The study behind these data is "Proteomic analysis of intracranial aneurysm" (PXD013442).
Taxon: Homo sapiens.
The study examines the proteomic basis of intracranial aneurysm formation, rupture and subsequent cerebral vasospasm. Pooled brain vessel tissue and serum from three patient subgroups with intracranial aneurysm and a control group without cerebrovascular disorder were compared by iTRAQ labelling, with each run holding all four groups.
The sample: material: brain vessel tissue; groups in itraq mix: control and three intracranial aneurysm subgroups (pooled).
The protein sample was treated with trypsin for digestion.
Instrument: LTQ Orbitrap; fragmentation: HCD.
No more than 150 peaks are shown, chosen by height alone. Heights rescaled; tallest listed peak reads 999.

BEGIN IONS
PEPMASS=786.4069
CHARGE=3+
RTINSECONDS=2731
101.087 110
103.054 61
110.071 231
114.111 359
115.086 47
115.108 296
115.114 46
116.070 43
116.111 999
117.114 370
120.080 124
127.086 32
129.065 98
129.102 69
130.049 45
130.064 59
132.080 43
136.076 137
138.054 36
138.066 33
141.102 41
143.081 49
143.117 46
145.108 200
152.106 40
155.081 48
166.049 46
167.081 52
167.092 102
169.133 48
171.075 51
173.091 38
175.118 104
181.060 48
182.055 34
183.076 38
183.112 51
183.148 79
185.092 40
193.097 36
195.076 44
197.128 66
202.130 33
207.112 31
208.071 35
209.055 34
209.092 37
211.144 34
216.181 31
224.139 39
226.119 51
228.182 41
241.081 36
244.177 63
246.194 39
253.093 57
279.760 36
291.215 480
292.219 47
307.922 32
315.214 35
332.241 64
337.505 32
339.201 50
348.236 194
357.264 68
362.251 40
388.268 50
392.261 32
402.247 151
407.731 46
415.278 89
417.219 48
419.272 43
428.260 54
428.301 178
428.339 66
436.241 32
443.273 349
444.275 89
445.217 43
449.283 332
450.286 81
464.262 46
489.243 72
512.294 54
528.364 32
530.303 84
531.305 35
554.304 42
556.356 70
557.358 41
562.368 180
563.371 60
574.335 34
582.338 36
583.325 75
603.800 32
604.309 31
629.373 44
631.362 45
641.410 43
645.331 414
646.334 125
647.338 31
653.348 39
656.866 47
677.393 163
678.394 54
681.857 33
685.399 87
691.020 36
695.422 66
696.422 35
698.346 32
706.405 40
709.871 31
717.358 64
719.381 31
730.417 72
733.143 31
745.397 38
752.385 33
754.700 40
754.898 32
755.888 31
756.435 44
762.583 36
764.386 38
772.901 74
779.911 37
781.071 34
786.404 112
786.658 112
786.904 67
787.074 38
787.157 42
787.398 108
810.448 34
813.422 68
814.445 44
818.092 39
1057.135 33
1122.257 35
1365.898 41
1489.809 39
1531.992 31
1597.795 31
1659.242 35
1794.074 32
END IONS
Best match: [iTRAQ4plex]-LGQSDPAPLQHQMDIYQK[iTRAQ4plex] (confidence 99%)
Mods: an iTRAQ 4-plex tag on the N-terminus and an iTRAQ 4-plex tag on K18; Molecular formula: C98[13C]6H165N27[15N]2O31S; Error: -4.3 ppm; Share of listed intensity explained: 44%; Bonds covered: 11 of 17; Source protein: Transketolase (TKT, P29401); Position in protein: 187-204; Protein's organism: Homo sapiens; Precursor neutral mass: 2356.199 Da; Residues the ladder does not order: L1-G2, P6-A7, P8-Q10, H11-M13
Annotation:
- 110.071: immonium H
- 114.111: reporter ion
- 115.108: reporter ion
- 115.114: reporter ion
- 116.111: reporter ion
- 117.114: reporter ion
- 136.076: immonium Y
- 145.108: whole tag
- 291.215: y1
- 292.219: y1 13C
- 315.214: b2
- 339.201: int. PLQ
- 402.247: y2-NH3
- 415.278: a3
- 419.272: y2
- 443.273: b3
- 444.275: b3 13C
- 512.294: b4-H2O
- 530.303: b4
- 531.305: b4 13C
- 582.338: y3
- 603.800: y8^2
- 645.331: b5
- 646.334: b5 13C
- 647.338: b5 13C2
- 695.422: y4
- 696.422: y4 13C
- 764.386: y11-NH3^2
- 772.901: y11^2
- 786.404: p^3
- 810.448: y5
- 813.422: b7